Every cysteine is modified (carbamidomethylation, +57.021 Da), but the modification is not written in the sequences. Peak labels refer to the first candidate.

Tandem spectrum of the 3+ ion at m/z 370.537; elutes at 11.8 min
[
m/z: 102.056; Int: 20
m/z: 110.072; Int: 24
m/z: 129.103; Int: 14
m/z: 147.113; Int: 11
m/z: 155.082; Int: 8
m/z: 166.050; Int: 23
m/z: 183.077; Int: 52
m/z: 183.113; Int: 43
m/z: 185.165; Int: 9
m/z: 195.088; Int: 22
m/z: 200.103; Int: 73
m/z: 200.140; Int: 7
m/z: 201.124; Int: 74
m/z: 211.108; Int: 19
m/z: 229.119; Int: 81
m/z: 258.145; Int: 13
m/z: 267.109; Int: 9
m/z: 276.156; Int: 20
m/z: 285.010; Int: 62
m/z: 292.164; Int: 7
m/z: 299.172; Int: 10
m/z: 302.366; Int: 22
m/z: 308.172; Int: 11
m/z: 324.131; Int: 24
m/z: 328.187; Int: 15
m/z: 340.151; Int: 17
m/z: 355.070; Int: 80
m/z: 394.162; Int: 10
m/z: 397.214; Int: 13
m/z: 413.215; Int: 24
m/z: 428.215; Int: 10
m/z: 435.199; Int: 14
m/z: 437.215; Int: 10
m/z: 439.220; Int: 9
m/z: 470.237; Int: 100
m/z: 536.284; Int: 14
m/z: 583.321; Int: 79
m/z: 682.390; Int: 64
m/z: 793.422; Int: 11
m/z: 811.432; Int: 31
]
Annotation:
* 147.113 = y(1)
* 276.156 = y(2)
* 413.215 = y(3)
* 470.237 = y(4)
* 583.321 = y(5)
* 292.164 = y(5)²⁺
* 682.390 = y(6)
* 811.432 = y(7)
* 200.103 = b(2)
* 299.172 = b(3)
* 428.215 = b(4)
* 129.103 = y(1)-H2O
* 258.145 = y(2)-H2O
* 793.422 = y(7)-H2O
* 397.214 = y(7)-H2O²⁺
* 183.077 = b(2)-NH3
* 195.088 = int(GH)
* 201.124 = int(VE-CO)
* 211.108 = int(VE-H2O)
* 229.119 = int(VE)
* 267.109 = int(HE)
* 308.172 = int(IGH)
* 324.131 = int(GHE)
* 328.187 = int(VEV)
* 437.215 = int(IGHE)
* 102.056 = imm. E
* 110.072 = imm. H
Candidate: AQVEVIGHEK
Probability: 50%
Could also be: AQVEVLGHEK 50%
The sequence fits with Ile and with Leu.

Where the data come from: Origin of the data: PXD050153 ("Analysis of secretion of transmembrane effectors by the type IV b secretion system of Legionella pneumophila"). The specimen is from Legionella pneumophila. Digestion of the proteins employed trypsin. Fragmentation by HCD; spectra measured on Q Exactive.